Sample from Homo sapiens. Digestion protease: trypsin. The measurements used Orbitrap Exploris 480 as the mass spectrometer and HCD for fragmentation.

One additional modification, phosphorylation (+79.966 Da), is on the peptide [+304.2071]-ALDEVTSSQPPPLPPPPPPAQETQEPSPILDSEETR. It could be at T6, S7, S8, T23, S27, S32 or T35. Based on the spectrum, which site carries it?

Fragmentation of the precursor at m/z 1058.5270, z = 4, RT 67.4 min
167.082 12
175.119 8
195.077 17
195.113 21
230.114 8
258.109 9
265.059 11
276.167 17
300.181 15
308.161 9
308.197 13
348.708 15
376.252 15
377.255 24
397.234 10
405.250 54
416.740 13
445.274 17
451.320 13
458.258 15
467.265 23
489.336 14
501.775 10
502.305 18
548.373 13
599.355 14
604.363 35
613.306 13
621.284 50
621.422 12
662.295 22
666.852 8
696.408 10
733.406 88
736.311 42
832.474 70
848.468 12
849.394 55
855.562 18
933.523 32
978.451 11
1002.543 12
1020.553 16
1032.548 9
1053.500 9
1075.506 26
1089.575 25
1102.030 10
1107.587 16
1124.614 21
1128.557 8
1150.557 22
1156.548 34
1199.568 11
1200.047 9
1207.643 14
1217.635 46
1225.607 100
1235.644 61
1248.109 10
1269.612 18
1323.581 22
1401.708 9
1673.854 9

Take y11++ at 662.295 and y11 at 1323.581: this evidence fits S27 and not T23. S27 fits y5 at 621.284, y6 at 736.311 and y7 at 849.394; the alternative, S32, fails to. The fragment evidence, y5 at 621.284, y6 at 736.311 and y7 at 849.394, agrees with S27 but not with T35. The answer is S27, corresponding to [+304.2071]-ALDEVTSSQPPPLPPPPPPAQETQEPS[+79.9663]PILDSEETR.

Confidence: 0.99
What each peak is: [(175.119, "y1"), (195.113, "int PP"), (230.114, "int TQ"), (258.109, "int QE"), (265.059, "int PS[+79.9663]"), (276.167, "y2"), (308.197, "int PPL"), (376.252, "b1"), (405.250, "int PPPL"), (489.336, "b2"), (502.305, "int PPPLP"), (599.355, "int PPPLPP"), (604.363, "b3"), (613.306, "y11-H3PO4++"), (621.284, "y5"), (662.295, "y11++"), (733.406, "b4"), (736.311, "y6"), (832.474, "b5"), (849.394, "y7"), (933.523, "b6"), (1002.543, "b7-H2O"), (1020.553, "b7"), (1053.500, "y19-H3PO4++"), (1089.575, "b8-H2O"), (1102.030, "y20-H3PO4++"), (1107.587, "b8"), (1128.557, "y10-H3PO4"), (1150.557, "y21-H3PO4++"), (1207.643, "a9"), (1217.635, "b9-H2O"), (1225.607, "y11-H3PO4"), (1235.644, "b9"), (1323.581, "y11")]